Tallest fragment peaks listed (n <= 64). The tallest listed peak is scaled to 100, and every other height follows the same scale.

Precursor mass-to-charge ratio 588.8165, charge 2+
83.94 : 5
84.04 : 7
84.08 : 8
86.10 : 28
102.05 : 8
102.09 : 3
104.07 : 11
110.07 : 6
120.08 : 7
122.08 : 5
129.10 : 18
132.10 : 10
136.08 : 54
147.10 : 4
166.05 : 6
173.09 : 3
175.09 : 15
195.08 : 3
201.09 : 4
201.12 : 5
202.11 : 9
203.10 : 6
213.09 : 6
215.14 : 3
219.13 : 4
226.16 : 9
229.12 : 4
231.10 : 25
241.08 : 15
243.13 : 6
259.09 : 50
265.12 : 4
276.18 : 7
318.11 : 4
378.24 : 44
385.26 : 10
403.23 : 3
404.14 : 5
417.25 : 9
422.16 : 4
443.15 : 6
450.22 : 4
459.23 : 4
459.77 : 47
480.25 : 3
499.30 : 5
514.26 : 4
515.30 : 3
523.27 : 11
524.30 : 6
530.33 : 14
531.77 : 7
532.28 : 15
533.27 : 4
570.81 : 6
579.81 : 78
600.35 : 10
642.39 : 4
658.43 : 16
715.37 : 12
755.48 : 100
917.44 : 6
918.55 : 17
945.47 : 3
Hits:
1. EEYPKLREL (confidence 0.99)
Elemental formula: C53H85N13O17 | Calculated monoisotopic mass: 1175.6186 Da | Backbone bonds with an ion: 7 of 8 | Precursor neutral mass: 1175.618 Da
Fragment matches: immonium E-H2O = 84.04, immonium K-NH3 = 84.08, immonium L/I = 86.10, a1 = 102.05, y1 = 132.10, immonium Y = 136.08, internal PK = 226.16, a2 = 231.10, b2-H2O = 241.08, y2-H2O = 243.13, b2 = 259.09, y6++ = 378.24, b3-H2O = 404.14, y3 = 417.25, b3 = 422.16, y7++ = 459.77, b8-H2O++ = 514.26, y8-H2O++ = 515.30, b8++ = 523.27, y8++ = 524.30, y4 = 530.33, precursor-H2O++ = 579.81, y5 = 658.43, y6 = 755.48

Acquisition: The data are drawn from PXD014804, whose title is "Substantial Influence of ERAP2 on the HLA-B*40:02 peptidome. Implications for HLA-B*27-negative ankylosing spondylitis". Species: Homo sapiens. Recorded for this sample: strain: HMy2.C1R transfected with HLA-B*40:02; material: B lymphoblastoid cells; extract: HLA class I-bound peptides (W6/32 immunoaffinity, acid elution). Enzyme field: none; sample not digested. Measured on Q Exactive (HCD).